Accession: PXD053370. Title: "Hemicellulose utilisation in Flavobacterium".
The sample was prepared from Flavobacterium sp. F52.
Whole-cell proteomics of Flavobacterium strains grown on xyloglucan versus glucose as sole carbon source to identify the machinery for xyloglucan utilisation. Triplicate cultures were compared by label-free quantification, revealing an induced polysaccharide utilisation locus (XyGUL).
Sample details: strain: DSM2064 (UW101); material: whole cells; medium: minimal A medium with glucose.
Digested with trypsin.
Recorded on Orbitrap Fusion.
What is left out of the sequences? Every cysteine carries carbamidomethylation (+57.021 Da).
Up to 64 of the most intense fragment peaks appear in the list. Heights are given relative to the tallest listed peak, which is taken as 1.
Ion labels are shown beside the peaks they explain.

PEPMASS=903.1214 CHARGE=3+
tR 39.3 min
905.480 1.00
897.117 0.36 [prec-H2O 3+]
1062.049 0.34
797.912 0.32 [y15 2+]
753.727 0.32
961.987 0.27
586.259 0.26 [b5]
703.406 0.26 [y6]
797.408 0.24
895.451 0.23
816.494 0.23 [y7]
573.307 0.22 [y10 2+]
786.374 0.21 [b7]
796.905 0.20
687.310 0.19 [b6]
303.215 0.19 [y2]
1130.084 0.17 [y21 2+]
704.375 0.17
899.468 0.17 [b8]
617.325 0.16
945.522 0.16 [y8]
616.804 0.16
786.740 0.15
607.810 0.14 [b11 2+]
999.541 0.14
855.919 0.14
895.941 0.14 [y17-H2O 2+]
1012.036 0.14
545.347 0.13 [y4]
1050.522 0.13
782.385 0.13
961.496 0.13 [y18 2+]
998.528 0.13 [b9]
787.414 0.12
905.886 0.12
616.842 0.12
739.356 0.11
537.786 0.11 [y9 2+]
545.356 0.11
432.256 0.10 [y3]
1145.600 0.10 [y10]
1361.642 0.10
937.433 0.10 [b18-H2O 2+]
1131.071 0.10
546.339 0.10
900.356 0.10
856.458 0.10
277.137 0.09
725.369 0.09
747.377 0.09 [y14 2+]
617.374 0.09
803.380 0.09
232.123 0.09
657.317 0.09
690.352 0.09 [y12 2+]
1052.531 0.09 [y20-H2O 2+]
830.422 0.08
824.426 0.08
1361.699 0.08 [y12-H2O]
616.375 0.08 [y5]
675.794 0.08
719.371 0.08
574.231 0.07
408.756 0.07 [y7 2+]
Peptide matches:
- GYEVHTVLVDTGGFSAEELSAIEKR [almost certain, 99%]
Chemical formula: C119H187N31O41 | Calculated monoisotopic mass: 2706.3501 Da | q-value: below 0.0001 | Residues the ladder does not order: G1-V4, F14-S15, K24-R25